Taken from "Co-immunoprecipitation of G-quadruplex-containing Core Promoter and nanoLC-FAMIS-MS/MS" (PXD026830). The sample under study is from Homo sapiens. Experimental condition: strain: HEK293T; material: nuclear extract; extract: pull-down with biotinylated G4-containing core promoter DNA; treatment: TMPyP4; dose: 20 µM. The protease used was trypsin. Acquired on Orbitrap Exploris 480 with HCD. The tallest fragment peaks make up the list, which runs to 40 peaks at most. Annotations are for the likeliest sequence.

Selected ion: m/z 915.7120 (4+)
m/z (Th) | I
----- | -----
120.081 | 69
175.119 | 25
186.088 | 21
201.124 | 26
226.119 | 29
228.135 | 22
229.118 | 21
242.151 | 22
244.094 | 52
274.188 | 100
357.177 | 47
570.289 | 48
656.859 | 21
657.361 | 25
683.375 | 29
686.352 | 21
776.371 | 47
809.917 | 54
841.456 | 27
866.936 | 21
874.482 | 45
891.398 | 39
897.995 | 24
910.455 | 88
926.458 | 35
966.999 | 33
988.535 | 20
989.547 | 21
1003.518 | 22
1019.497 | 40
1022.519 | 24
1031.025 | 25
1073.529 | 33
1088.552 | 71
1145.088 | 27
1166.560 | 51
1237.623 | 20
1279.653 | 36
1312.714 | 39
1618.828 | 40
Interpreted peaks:
m/z 120.081: imm(F)
m/z 175.119: y1
m/z 186.088: int(QG)
m/z 201.124: a2
m/z 228.135: int(IN)
m/z 229.118: b2
m/z 242.151: int(IQ)
m/z 244.094: int(DQ)
m/z 274.188: y2
m/z 357.177: b3
m/z 570.289: b6
m/z 683.375: b7
m/z 776.371: y6
m/z 809.917: y13²⁺
m/z 866.936: y14²⁺
m/z 891.398: y7
m/z 910.455: y15²⁺
m/z 926.458: b9
m/z 966.999: y16²⁺
m/z 1019.497: y8
m/z 1022.519: y17-NH3²⁺
m/z 1031.025: y17²⁺
m/z 1073.529: b10
m/z 1145.088: y19²⁺
m/z 1166.560: y9
m/z 1237.623: y21²⁺
m/z 1279.653: y10
m/z 1618.828: y13
Candidates:
  LDQGGVIQDFINALDQLSNPELLFKDWSNDVR (confident)
Chemical formula: C163H251N43O53 | Theoretical neutral mass: 3658.8267 Da | Precursor mass error: -2.1 ppm | Explained intensity: 75% | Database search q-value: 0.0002 | Protein match: DNA-dependent protein kinase catalytic subunit (PRKDC, P78527) | Location: 3562-3593 | Observed mass: 3658.819 Da